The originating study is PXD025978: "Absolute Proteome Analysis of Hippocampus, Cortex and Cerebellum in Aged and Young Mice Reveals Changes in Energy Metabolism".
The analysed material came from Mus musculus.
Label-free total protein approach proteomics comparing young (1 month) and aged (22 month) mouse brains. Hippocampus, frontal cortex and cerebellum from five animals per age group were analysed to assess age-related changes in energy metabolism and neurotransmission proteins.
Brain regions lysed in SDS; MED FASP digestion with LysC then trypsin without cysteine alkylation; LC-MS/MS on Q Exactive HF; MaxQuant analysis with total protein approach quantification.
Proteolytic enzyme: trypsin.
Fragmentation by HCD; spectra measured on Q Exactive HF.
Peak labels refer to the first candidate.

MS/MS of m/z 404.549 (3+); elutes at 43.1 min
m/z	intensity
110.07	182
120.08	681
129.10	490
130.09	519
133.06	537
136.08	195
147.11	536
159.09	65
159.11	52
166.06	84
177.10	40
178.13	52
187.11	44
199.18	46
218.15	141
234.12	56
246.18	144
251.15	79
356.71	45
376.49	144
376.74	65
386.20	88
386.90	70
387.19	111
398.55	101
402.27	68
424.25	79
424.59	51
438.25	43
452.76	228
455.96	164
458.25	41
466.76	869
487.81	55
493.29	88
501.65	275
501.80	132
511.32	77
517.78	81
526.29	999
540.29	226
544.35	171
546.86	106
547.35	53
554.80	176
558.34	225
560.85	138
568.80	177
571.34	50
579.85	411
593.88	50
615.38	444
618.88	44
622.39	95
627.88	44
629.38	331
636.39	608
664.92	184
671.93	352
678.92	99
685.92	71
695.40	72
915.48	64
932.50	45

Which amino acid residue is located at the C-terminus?
Glycine, written G.

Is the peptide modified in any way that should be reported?
None.

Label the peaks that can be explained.
120.08: immonium F, 133.06: y2, 136.08: immonium Y, 356.71: b6^2, 398.55: prec-H2O^3, 438.25: b7^2, 458.25: b8-NH3^2, 466.76: b8^2, 540.29: b9^2, 568.80: b10^2, 695.40: b6-NH3, 915.48: b8-NH3, 932.50: b8

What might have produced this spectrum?
RQGRTLYGFGG, 99%

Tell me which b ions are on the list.
b6, b7, b8, b9 and b10.